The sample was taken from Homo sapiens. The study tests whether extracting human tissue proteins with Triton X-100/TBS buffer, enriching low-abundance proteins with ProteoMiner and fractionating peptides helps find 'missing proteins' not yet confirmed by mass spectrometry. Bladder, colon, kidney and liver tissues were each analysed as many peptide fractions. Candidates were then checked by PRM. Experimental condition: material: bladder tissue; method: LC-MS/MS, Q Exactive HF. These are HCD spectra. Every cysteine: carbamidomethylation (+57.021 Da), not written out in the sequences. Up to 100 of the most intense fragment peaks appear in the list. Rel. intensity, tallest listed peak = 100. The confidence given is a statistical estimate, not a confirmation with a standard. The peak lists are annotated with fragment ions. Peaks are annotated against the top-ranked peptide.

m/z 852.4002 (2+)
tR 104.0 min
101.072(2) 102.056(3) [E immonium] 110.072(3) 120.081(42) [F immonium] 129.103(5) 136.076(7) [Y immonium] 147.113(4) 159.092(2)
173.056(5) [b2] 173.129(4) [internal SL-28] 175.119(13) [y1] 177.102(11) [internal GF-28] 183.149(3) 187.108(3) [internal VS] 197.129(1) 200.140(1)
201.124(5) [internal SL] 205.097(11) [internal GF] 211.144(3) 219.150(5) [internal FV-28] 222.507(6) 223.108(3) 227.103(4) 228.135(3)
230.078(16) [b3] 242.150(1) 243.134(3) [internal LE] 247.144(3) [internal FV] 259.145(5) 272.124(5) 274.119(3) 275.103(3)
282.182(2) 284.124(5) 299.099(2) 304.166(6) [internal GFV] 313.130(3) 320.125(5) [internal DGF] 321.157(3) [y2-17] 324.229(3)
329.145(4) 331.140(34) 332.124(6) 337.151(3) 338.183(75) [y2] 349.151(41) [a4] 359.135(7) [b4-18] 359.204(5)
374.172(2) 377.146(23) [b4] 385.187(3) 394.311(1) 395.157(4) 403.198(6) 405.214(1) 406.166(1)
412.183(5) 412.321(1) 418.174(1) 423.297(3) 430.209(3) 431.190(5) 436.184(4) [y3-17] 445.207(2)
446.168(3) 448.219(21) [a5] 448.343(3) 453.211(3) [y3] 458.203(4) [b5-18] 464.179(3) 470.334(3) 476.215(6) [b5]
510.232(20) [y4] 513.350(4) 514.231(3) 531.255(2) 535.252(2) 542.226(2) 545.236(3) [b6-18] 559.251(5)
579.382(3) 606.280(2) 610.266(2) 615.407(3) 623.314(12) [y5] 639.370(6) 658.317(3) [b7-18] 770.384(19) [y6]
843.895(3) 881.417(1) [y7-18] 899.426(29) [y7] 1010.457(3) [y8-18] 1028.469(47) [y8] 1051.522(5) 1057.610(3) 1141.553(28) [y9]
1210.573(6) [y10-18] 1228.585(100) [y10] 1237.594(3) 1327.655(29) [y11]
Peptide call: GDGFVSLEEFLGDYR
Confidence: 99%
Not ruled out: none found
Molecular formula: C77H110N18O26
Error: +1.2 ppm
Explained intensity: 74%
Bond coverage: 13 of 14
Protein: Reticulocalbin-2 (RCN2, Q14257)
Protein positions: 202-216
Order not shown by the fragments: G1-D2